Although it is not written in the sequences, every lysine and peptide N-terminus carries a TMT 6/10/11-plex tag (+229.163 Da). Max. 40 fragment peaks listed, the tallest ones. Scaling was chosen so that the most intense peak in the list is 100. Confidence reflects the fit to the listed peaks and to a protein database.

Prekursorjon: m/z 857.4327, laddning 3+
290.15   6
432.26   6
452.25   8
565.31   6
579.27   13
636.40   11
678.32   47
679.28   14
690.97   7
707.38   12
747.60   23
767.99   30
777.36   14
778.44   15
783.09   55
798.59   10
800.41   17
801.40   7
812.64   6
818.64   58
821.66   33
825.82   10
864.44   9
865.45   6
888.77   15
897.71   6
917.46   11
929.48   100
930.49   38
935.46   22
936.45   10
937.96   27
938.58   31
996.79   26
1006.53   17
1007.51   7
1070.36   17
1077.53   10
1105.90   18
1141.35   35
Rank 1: AGQEEGQPPAEGLAAASVVM[Oxidation]AADR 0.90
Modified residues: oxidation on M20
Calculated mass: 2569.2645 Da
Error: +4.6 ppm
Backbone bonds with an ion: 12 of 23
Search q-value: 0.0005
Residues whose order the peaks leave open: A1-Q7, P8-G12, D23-R24
Fragment matches: 290.15 = y2 | 432.26 = y4 | 579.27 = y5 | 678.32 = y6 | 679.28 = y6 isotope | 690.97 = b12++ | 747.60 = b13++ | 777.36 = y7 | 783.09 = b14++ | 812.64 = y17-H2O++ | 818.64 = b15++ | 821.66 = y17++ | 864.44 = y8 | 865.45 = y8 isotope | 897.71 = b17++ | 917.46 = y9-H2O | 929.48 = b7 | 930.49 = b7 isotope | 935.46 = y9 | 936.45 = y9 isotope | 937.96 = b18-H2O++ | 996.79 = b19++ | 1006.53 = y10 | 1007.51 = y10 isotope | 1070.36 = b20++ | 1077.53 = y11 | 1105.90 = b21++ | 1141.35 = b22++

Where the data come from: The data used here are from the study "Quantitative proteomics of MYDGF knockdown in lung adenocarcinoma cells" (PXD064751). Biological source: Homo sapiens. The protease used was trypsin. Instrument used: Orbitrap Fusion Lumos. Fragmentation used: CID. MS2 resolution: low (0.5 m/z tolerance).